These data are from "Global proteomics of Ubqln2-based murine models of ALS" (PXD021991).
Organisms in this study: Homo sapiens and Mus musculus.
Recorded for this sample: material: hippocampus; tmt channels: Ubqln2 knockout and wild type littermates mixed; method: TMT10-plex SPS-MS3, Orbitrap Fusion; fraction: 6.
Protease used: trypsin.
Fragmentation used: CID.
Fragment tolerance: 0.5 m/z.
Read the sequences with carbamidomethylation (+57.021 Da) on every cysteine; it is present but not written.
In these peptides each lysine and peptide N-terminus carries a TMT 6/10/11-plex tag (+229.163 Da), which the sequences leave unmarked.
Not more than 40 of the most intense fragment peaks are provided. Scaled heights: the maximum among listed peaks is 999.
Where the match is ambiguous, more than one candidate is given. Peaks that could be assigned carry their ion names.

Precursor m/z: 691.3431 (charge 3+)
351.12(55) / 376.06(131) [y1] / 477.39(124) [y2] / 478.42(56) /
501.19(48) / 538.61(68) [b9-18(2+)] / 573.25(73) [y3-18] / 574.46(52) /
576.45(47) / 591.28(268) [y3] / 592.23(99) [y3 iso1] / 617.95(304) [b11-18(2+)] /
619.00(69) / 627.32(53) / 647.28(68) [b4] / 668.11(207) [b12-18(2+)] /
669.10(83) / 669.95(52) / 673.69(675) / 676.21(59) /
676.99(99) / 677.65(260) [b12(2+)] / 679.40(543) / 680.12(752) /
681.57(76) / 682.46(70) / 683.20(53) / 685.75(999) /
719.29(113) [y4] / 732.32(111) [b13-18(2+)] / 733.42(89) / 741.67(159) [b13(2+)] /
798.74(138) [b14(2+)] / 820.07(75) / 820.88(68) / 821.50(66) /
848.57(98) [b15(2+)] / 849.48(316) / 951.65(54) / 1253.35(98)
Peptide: DTSNESSSGSATQNTK
Match confidence: very likely
Modifications: only the fixed ones; Elemental formula: C76[13C]8H140N22[15N]2O36; Monoisotopic mass: 2071.0071 Da; Intensity explained: 33%; Bonds covered: 5 of 15; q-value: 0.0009; Neutral mass: 2071.007 Da; Residues whose order the peaks leave open: D1-N4, E5-T12